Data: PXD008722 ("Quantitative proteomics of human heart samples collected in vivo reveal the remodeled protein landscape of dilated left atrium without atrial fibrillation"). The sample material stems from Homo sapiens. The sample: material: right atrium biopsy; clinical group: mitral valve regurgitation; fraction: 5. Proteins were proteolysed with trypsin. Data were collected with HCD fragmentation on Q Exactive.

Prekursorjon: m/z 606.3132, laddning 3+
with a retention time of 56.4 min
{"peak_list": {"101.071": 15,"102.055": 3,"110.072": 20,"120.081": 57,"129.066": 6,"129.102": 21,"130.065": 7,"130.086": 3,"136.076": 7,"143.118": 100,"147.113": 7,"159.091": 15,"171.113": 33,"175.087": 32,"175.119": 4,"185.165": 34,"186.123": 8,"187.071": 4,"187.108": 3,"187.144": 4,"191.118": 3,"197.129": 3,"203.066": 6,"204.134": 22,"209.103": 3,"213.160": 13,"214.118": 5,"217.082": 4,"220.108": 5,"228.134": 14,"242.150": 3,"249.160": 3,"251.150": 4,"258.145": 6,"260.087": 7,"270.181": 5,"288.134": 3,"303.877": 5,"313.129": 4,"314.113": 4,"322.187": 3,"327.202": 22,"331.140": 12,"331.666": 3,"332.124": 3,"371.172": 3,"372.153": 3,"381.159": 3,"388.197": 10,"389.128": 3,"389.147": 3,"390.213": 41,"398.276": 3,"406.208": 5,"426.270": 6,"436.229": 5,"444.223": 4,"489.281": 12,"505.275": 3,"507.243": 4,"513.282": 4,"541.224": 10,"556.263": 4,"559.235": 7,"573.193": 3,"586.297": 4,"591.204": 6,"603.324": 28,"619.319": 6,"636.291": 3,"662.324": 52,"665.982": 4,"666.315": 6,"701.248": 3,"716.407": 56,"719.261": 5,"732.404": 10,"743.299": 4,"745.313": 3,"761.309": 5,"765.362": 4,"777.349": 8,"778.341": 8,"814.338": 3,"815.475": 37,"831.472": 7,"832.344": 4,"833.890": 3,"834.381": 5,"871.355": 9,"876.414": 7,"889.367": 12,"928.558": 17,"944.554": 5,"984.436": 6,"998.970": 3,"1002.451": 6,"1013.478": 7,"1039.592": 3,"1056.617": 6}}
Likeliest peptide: GLSDGEW[+15.9949]QLVLNVWGK (0.90)
Mods: oxidation on W7; Backbone bonds with an ion: 12 of 15; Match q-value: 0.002; Source protein: Myoglobin (MB, P02144); Protein positions: 2-17; Taxon: Homo sapiens; Neutral mass: 1815.918 Da
Assignments: immonium Q = 101.07; immonium E = 102.06; y1-18 = 129.10; y1-17 = 130.09; a2 = 143.12; y1 = 147.11; immonium W = 159.09; b2 = 171.11; int LV-28 = 185.17; y2-18 = 186.12; int GE = 187.07; y2-17 = 187.11; int SD = 203.07; y2 = 204.13; int LV = 213.16; int NV = 214.12; int LN = 228.13; int QL = 242.15; b3 = 258.15; int SDG = 260.09; int EW[+15.9949]-18 = 314.11; int VLN = 327.20; int W[+15.9949]Q = 331.14; int EW[+15.9949] = 332.12; int SDGE = 389.13; int GEW[+15.9949] = 389.15; y3 = 390.21; int VLNV = 426.27; int W[+15.9949]QL = 444.22; y4 = 489.28; int LNVW = 513.28; b6-18 = 541.22; b6 = 559.24; y5-17 = 586.30; y5 = 603.32; y6 = 716.41; b7-18 = 743.30; b7 = 761.31; y7 = 815.48; b8-18 = 871.36; b8 = 889.37; y8 = 928.56; b9-18 = 984.44; b9 = 1002.45; y9-17 = 1039.59; y9 = 1056.62